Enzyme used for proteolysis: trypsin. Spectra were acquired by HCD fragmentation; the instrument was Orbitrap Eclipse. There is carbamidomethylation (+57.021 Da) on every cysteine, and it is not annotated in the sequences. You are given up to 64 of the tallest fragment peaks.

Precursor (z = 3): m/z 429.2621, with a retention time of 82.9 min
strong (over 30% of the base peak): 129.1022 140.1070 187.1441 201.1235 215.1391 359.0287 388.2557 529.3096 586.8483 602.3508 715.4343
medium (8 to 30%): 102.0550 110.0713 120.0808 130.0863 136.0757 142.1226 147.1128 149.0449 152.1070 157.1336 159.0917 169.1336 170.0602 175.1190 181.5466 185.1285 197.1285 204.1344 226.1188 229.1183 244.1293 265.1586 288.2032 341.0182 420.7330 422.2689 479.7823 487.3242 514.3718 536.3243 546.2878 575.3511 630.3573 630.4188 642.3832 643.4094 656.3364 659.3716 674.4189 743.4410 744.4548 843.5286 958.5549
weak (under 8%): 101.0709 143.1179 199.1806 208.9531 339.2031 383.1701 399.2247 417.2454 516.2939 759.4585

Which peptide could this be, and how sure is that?
LTLDKLDVK(+56.03)GK 90%

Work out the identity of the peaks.
129.1022 = y1-H2O, 130.0863 = y1-NH3, 147.1128 = y1, 187.1441 = a2, 197.1285 = b2-H2O, 201.1235 = LD-CO internal, 204.1344 = y2, 215.1391 = b2, 229.1183 = LD internal, 244.1293 = DK internal, 388.2557 = y3, 399.2247 = DVK(+56.03) internal, 422.2689 = y7^2, 479.7823 = y8^2, 487.3242 = y4, 536.3243 = y9^2, 586.8483 = y10^2, 602.3508 = y5, 715.4343 = y6, 843.5286 = y7, 958.5549 = y8